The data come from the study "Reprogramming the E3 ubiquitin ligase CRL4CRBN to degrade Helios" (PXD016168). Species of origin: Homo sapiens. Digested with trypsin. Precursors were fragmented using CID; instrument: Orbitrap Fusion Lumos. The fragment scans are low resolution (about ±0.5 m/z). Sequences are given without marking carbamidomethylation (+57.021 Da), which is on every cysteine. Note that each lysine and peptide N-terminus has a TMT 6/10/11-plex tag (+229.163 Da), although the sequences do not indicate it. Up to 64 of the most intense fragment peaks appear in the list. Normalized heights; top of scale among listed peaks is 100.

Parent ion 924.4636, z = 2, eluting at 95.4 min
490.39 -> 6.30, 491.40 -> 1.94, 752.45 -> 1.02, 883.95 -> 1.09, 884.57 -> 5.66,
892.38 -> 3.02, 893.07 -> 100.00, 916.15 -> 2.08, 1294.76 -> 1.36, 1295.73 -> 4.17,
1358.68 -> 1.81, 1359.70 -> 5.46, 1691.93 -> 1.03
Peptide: FQCGNM[Oxidation]IFDNK (confidence 0.60)
Ion assignments: 490.39 [y2] | 491.40 [y2 isotope] | 752.45 [y4] | 1358.68 [b9]